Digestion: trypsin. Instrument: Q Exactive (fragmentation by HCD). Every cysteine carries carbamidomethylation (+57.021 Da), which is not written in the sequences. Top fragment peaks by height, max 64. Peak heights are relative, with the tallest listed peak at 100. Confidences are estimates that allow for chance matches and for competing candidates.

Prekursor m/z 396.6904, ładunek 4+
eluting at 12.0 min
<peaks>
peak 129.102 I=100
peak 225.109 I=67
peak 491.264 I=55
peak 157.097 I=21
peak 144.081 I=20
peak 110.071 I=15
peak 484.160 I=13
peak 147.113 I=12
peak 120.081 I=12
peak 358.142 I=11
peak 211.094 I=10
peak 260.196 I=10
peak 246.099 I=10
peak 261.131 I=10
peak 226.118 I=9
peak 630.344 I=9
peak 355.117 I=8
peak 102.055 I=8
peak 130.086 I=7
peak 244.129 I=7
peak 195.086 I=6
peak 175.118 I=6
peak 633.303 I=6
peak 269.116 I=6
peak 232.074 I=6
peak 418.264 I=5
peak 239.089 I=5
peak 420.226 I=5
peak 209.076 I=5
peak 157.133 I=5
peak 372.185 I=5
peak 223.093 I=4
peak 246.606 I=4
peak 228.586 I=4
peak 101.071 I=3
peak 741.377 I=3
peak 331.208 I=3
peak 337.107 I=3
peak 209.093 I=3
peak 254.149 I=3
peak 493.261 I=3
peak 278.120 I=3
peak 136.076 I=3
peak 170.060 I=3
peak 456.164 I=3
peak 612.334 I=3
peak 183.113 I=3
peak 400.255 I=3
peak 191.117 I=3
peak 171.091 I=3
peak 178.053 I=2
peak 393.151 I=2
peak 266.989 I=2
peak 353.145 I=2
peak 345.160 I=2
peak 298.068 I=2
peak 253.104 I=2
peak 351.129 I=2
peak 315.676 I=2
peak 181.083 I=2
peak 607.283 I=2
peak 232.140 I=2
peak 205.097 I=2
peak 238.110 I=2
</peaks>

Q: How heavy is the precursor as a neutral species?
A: It comes to 1582.732 Da, via (m/z − 1.00728) × 4.

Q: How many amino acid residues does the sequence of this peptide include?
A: Residue count: 14.

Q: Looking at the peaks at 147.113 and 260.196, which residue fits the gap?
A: Spacing 113.083 -> leucine or isoleucine (L/I), residue mass 113.084.

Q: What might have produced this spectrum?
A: HGCEVDKQPDGTLK
Match probability: 0.99

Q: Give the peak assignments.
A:
* 101.071 = immonium Q
* 102.055 = immonium E
* 110.071 = immonium H
* 129.102 = y(1)-H2O
* 130.086 = y(1)-NH3
* 147.113 = y(1)
* 195.086 = b(2)
* 260.196 = y(2)
* 315.676 = y(6)^2
* 337.107 = b(3)-H2O
* 355.117 = b(3)
* 400.255 = y(4)-H2O
* 418.264 = y(4)
* 456.164 = a(4)
* 484.160 = b(4)
* 612.334 = y(6)-H2O
* 630.344 = y(6)
* 741.377 = y(7)-NH3